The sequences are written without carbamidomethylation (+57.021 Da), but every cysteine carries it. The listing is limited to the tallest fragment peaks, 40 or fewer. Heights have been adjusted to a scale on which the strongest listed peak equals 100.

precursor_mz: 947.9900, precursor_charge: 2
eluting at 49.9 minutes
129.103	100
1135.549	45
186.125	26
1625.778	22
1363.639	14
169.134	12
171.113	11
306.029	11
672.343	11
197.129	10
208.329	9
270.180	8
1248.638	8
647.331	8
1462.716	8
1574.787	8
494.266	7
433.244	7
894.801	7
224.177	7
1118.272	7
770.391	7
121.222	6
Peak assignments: 672.34 = y(6); 1135.55 = y(11); 1248.64 = y(12); 1363.64 = y(13); 1462.72 = y(14); 1625.78 = y(15); 270.18 = b(2); 433.24 = b(3); 647.33 = b(5)
Interpretation: [Acetyl]-VKYVDLGGSYVGPTQNR [long shot, 35%]

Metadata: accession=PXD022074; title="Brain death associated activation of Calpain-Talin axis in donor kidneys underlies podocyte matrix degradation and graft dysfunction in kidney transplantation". The origin of the sample is Homo sapiens. Sample details: run type: fraction series; material: kidney cortex biopsy, pooled; fraction: gel slice 12. Proteolysis was carried out with trypsin. Instrument | Q Exactive HF.